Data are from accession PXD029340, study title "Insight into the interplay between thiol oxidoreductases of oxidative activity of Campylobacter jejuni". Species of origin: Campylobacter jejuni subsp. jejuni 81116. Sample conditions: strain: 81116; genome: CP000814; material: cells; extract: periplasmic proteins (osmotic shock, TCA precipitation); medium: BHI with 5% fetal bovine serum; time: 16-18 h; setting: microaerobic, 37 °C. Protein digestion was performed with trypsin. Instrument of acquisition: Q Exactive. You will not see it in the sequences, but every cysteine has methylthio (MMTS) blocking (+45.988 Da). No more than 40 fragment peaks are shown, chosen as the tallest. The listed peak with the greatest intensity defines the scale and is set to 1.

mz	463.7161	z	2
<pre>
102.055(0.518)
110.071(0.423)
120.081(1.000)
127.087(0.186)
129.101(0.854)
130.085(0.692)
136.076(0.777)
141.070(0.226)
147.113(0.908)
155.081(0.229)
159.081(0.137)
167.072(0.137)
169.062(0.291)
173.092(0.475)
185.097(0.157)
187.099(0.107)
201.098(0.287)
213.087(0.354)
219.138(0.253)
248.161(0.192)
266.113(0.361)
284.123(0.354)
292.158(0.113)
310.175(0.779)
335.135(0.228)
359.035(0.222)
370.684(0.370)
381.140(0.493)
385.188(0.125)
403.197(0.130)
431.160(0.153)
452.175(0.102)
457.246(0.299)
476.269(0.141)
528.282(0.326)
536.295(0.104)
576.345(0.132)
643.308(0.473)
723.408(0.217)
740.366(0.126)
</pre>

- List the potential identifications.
  EGPDAFYK (high, 99%)

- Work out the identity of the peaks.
  147.113: y1 | 310.175: y2 | 457.246: y3 | 528.282: y4 | 643.308: y5 | 740.366: y6 | 370.684: y6²⁺ | 284.123: b3 | 129.101: y1-H2O | 130.085: y1-NH3 | 169.062: b2-H2O | 266.113: b3-H2O | 381.140: b4-H2O | 452.175: b5-H2O | 102.055: a1 | 127.087: int GP-CO | 155.081: int GP | 213.087: int PD | 120.081: immonium F | 136.076: immonium Y

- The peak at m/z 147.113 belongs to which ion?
  The ion y1 gives the peak at m/z 147.113; it corresponds to the last residue (K), charge 1+.

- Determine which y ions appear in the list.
  y1, y2, y3, y4, y5 and y6.

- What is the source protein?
  Glutathione hydrolase proenzyme (ggt, Q29XW9), residues 217 to 224 (not unique: other genes encoding it, 1).